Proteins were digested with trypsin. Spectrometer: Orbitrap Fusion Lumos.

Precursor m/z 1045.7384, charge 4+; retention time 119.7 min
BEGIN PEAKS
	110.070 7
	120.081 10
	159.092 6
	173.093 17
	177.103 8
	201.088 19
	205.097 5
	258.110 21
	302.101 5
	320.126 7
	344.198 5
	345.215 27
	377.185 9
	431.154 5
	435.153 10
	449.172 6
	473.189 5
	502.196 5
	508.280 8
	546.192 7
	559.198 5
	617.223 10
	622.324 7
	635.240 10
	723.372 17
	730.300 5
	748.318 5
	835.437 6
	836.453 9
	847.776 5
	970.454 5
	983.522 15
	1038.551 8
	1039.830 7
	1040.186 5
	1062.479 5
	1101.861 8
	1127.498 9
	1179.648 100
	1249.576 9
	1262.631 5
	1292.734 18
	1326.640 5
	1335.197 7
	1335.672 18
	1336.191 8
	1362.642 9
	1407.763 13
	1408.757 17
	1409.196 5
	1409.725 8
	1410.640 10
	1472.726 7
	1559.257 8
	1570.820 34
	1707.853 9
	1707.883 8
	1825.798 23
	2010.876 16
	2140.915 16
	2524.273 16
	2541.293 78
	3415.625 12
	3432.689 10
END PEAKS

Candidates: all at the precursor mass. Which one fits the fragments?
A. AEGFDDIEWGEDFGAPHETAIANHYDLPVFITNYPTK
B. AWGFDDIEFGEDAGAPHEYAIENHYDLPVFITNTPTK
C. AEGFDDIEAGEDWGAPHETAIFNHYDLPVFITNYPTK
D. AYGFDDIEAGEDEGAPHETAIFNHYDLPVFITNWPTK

Final answer: A, AEGFDDIEWGEDFGAPHETAIANHYDLPVFITNYPTK. Matched b and y ions by option: 20 for A, 2 for B, 16 for C and 1 for D.

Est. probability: 99%
Fragment ions:
| m/z | ion |
|---|---|
| 110.070 | imm. H |
| 120.081 | imm. F |
| 159.092 | imm. W |
| 173.093 | a2 |
| 177.103 | GF-CO internal |
| 201.088 | b2 |
| 205.097 | GF internal |
| 258.110 | b3 |
| 302.101 | GED internal |
| 320.126 | GFD internal |
| 344.198 | PVF internal |
| 345.215 | y3 |
| 435.153 | GFDD internal |
| 449.172 | EGFD internal |
| 473.189 | DDIE internal |
| 502.196 | b5-H2O |
| 508.280 | y4 |
| 617.223 | b6-H2O |
| 622.324 | y5 |
| 635.240 | b6 |
| 723.372 | y6 |
| 730.300 | b7-H2O |
| 748.318 | b7 |
| 836.453 | y7 |
| 847.776 | y22³⁺ |
| 983.522 | y8 |
| 1039.830 | y28³⁺ |
| 1101.861 | y29³⁺ |
| 1179.648 | y10 |
| 1262.631 | y22-NH3²⁺ |
| 1292.734 | y11 |
| 1407.763 | y12 |
| 1408.757 | y12 isotope |
| 1559.257 | y28²⁺ |
| 1570.820 | y13 |
| 1707.883 | y14 |
| 2524.273 | y22-NH3 |
| 2541.293 | y22 |
| 3415.625 | y30-NH3 |